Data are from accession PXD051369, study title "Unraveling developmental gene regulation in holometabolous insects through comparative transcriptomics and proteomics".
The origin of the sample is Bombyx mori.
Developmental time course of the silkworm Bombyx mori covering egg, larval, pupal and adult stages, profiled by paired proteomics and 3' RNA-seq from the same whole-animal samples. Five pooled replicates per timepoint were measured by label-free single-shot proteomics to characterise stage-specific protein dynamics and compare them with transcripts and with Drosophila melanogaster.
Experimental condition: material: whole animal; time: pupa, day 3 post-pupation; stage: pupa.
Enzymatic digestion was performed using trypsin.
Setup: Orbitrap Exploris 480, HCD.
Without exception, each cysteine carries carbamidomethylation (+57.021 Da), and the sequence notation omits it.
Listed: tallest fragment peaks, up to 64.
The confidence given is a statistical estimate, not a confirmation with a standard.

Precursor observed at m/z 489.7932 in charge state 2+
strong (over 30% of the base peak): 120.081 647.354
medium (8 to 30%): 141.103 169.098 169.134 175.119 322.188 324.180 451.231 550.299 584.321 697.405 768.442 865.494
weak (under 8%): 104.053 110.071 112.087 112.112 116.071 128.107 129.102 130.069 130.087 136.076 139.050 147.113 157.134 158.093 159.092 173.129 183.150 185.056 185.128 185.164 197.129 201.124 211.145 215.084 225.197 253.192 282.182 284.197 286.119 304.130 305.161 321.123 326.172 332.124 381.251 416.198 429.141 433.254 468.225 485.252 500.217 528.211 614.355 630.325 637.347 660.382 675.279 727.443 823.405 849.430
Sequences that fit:
  LPAIVYFR - 99%
Chemical formula: C49H75N11O10
Theoretical neutral mass: 977.5698 Da
Precursor error: +2.1 ppm
Explained intensity: 61%
Bond coverage: 7 of 7
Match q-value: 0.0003
Neutral mass: 977.572 Da
Order not shown by the fragments: none
Peaks accounted for: 112.087 [imm(R-NH3)], 120.081 [imm(F)], 136.076 [imm(Y)], 141.103 [internal PA-CO], 157.134 [internal AI-CO], 158.093 [y(1)-NH3], 169.098 [internal PA], 175.119 [y(1)], 183.150 [a(2)], 185.128 [internal AI], 211.145 [b(2)], 282.182 [b(3)], 284.197 [internal AIV], 305.161 [y(2)-NH3], 322.188 [y(2)], 381.251 [internal PAIV], 433.254 [y(7)^2], 468.225 [y(3)-NH3], 485.252 [y(3)], 584.321 [y(4)], 697.405 [y(5)], 768.442 [y(6)], 865.494 [y(7)]